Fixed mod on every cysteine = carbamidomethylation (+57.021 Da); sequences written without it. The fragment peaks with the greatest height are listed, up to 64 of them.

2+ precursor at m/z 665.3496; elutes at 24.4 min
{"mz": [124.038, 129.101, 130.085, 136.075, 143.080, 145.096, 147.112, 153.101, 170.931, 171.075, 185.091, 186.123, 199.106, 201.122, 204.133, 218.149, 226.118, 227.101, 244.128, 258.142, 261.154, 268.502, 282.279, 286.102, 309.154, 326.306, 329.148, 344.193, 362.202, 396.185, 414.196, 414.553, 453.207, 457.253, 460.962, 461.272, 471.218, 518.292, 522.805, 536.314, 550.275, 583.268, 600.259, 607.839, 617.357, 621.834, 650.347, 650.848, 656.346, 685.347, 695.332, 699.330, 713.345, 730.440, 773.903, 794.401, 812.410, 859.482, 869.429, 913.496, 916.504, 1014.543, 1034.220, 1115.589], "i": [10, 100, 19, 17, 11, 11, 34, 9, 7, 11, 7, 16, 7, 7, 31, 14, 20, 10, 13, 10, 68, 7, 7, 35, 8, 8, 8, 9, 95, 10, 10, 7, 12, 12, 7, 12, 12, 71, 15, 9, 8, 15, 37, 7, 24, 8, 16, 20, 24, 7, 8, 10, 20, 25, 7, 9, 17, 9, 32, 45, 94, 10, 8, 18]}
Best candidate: (+26)-SGDKGELVGVTGGK (confidence 85%)
Theoretical neutral mass: 1328.6936 Da | Precursor error: -6.7 ppm | Share of listed intensity explained: 72% | Precursor neutral mass: 1328.685 Da | Stretches of unproven order: S1-G2
Annotation: 129.101 = y1-H2O; 130.085 = y1-NH3; 143.080 = a2; 147.112 = y1; 171.075 = b2; 186.123 = y2-H2O; 201.122 = internal-VT; 204.133 = y2; 244.128 = y3-NH3; 258.142 = internal-GVT; 261.154 = y3; 286.102 = b3; 344.193 = y4-H2O; 362.202 = y4; 396.185 = b4-H2O; 414.196 = b4; 453.207 = b5-H2O; 461.272 = y5; 471.218 = b5; 518.292 = y6; 522.805 = y11++; 600.259 = b6; 617.357 = y7; 656.346 = precursor-H2O++; 685.347 = a7; 695.332 = b7-H2O; 713.345 = b7; 730.440 = y8; 794.401 = b8-H2O; 812.410 = b8; 859.482 = y9; 869.429 = b9; 916.504 = y10

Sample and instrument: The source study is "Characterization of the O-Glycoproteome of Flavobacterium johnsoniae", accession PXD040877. The origin of the sample is Flavobacterium johnsoniae UW101. Recorded for this sample: strain: UW101; material: soluble fraction; extract: SDS-PAGE gel bands, trypsin digest. The digestion used trypsin. The mass spectrometer was Orbitrap Fusion Lumos.